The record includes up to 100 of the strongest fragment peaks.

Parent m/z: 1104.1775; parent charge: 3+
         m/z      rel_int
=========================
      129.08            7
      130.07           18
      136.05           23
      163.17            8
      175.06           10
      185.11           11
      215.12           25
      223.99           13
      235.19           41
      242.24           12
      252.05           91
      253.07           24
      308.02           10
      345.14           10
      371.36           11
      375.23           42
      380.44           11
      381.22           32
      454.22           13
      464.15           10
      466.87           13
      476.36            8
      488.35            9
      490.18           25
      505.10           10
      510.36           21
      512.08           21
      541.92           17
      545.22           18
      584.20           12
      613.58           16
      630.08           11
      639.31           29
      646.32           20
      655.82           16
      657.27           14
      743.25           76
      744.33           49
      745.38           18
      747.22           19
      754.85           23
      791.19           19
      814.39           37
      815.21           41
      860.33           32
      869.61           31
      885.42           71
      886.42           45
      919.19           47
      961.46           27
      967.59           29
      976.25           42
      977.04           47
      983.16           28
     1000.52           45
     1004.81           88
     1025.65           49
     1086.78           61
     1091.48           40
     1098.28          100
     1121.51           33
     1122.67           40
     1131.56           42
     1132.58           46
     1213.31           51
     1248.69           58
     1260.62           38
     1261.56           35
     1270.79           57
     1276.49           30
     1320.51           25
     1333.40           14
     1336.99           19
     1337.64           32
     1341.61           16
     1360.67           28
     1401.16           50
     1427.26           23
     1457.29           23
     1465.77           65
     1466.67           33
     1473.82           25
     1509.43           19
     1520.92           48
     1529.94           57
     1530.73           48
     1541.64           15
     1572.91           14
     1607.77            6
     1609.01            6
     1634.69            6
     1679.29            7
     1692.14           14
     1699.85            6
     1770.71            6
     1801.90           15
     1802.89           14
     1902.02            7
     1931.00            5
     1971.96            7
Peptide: NHEEEMNALRGQVGGDVNVEMDAAPGVDLSR as its M+1 isotope (0.40); alternatively NHEEEMN[Deamidated]ALRGQVGGDVNVEMDAAPGVDLSR (0.35); alternatively anything else (0.25)
The extra dalton could be deamidation or an isotope peak.
Neutral mass: 3309.511 Da (M+1 peak)
Identified fragments for the first candidate: 175.06 y1, 375.23 y3, 490.18 y4, 646.32 y6, 743.25 y7, 814.39 y8, 885.42 y9, 1000.52 y10, 1131.56 y11, 1260.62 y12, 1473.82 y14, 1801.90 y18, 1121.51 y22²⁺, 1270.79 y25²⁺, 1401.16 y27²⁺, 1529.94 y29²⁺, 252.05 b2, 381.22 b3, 639.31 b5, 754.85 b13²⁺, 541.92 b15³⁺, 869.61 b16²⁺, 919.19 b17²⁺, 976.25 b18²⁺, 1025.65 b19²⁺, 1248.69 b23²⁺, 1341.61 y13-H2O, 860.33 b16-H2O²⁺, 223.99 a2, 1213.31 b22²⁺ or y24²⁺, 886.42 y9 M+1, 1261.56 y12 M+1, 1802.89 y18 M+1

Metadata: Sample organism: Xenopus laevis. Sample details: material: egg extract; extract: biotinylated H3.3 N-terminal tail peptide pull-down, streptavidin beads. Peptides were generated by digestion with trypsin. How were the spectra acquired? On Orbitrap Fusion, using HCD. MS2 resolution: low (0.5 m/z tolerance).